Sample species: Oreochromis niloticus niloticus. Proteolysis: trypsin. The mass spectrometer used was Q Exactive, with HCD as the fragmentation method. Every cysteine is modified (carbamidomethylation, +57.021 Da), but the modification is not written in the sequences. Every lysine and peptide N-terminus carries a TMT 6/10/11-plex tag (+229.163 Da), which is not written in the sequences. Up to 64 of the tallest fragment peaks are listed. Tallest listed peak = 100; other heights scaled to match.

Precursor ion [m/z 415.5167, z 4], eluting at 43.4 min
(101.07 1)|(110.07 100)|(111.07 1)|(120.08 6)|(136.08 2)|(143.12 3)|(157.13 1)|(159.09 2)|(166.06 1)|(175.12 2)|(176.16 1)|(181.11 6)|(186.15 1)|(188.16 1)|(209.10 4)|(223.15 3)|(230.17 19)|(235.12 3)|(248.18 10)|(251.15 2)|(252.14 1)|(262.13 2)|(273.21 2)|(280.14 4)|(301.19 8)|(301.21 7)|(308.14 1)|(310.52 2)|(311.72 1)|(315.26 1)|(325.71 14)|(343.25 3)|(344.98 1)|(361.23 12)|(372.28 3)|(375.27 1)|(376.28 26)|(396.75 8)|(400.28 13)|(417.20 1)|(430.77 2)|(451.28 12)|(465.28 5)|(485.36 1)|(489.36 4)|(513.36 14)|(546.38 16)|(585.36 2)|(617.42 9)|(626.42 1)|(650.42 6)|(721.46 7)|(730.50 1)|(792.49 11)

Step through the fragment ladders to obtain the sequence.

The precursor is at m/z 415.5167, its charge is 4+, and its neutral mass is 1658.038 Da.

From a start of water plus a proton (19.018), the y ions read from the C-terminal end:
y1 376.28: +357.26 = K(+229.16)
y2 489.36: +113.08 = L/I
y3 546.38: +57.02 = G
y4 617.42: +71.04 = A
y5 730.50: +113.08 = L/I
Gap from the last y ion to MH+: 928.54 = an unassigned stretch

b ions: N-terminus first, starting mass one proton (1.007):
b1 301.21: +300.20 = A with the terminal +229.16
b2 400.28: +99.07 = V
b3 513.36: +113.08 = L/I
b4 650.42: +137.06 = H
b5 721.46: +71.04 = A
b6 792.49: +71.03 = A

The complement of y 730.50 lies 137.06 from b 792.49: H

AVLHAAHIAGLK is the matched peptide, and its calculated mass is 1658.040 Da. The steps do not tell L from I, so the letters chosen there are not shown by the ladders.

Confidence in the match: 0.99
Fragment assignments:
110.07	imm H
181.11	internal HA-28
209.10	internal HA
223.15	internal LH-28
230.17	whole tag
251.15	internal LH
273.21	a1
280.14	internal HAA
301.21	b1
310.52	b7^3+
325.71	b4^2+
361.23	b5^2+
372.28	a2
376.28	y1
396.75	b6^2+
400.28	b2
417.20	internal HAAH
465.28	b7^2+
485.36	a3
489.36	y2
513.36	b3
546.38	y3
617.42	y4
650.42	b4
721.46	b5
730.50	y5
792.49	b6